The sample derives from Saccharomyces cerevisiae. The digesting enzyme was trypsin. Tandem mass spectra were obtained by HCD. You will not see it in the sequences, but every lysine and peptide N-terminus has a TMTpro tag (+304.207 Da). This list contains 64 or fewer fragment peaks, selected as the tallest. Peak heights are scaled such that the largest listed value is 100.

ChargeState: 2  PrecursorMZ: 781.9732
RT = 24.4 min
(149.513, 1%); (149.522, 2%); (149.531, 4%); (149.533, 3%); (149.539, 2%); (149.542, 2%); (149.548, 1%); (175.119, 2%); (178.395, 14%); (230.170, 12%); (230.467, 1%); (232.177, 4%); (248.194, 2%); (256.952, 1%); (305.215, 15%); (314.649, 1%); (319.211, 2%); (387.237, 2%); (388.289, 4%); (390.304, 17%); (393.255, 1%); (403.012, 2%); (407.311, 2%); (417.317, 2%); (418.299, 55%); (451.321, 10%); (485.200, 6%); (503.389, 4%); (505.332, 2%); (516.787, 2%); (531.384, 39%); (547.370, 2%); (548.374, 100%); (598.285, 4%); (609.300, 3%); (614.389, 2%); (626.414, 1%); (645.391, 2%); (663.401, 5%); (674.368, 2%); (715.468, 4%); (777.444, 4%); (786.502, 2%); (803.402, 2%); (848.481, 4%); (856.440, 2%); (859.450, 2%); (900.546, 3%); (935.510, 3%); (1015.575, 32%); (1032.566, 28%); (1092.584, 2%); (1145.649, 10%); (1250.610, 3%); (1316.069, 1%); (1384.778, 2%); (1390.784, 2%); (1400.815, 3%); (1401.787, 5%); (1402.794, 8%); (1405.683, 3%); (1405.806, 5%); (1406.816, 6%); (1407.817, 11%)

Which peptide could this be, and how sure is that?
ILPSANDPK
Conf.: 0.99

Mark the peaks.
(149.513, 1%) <?>; (149.522, 2%) <?>; (149.531, 4%) <?>; (149.533, 3%) <?>; (149.539, 2%) <?>; (149.542, 2%) <?>; (149.548, 1%) <?>; (175.119, 2%) <?>; (178.395, 14%) <?>; (230.170, 12%) <?>; (230.467, 1%) <?>; (232.177, 4%) <?>; (248.194, 2%) <?>; (256.952, 1%) <?>; (305.215, 15%) <whole tag>; (314.649, 1%) <?>; (319.211, 2%) <?>; (387.237, 2%) <?>; (388.289, 4%) <?>; (390.304, 17%) <a1>; (393.255, 1%) <?>; (403.012, 2%) <?>; (407.311, 2%) <?>; (417.317, 2%) <?>; (418.299, 55%) <b1>; (451.321, 10%) <y1>; (485.200, 6%) <PSAND internal>; (503.389, 4%) <a2>; (505.332, 2%) <?>; (516.787, 2%) <y7^2+>; (531.384, 39%) <b2>; (547.370, 2%) <?>; (548.374, 100%) <y2>; (598.285, 4%) <?>; (609.300, 3%) <?>; (614.389, 2%) <?>; (626.414, 1%) <?>; (645.391, 2%) <y3-H2O>; (663.401, 5%) <y3>; (674.368, 2%) <?>; (715.468, 4%) <b4>; (777.444, 4%) <y4>; (786.502, 2%) <b5>; (803.402, 2%) <?>; (848.481, 4%) <y5>; (856.440, 2%) <?>; (859.450, 2%) <?>; (900.546, 3%) <b6>; (935.510, 3%) <y6>; (1015.575, 32%) <b7>; (1032.566, 28%) <y7>; (1092.584, 2%) <?>; (1145.649, 10%) <y8>; (1250.610, 3%) <?>; (1316.069, 1%) <?>; (1384.778, 2%) <?>; (1390.784, 2%) <?>; (1400.815, 3%) <?>; (1401.787, 5%) <?>; (1402.794, 8%) <?>; (1405.683, 3%) <?>; (1405.806, 5%) <?>; (1406.816, 6%) <?>; (1407.817, 11%) <?>

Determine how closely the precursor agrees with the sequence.
The calculated m/z equals 781.9735; accordingly, the error equals -0.4 ppm.

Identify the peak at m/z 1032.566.
At m/z 1032.566 the ion is y7, which denotes the last 7 residues (PSANDPK), charge 1+.

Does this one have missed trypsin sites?
No, none.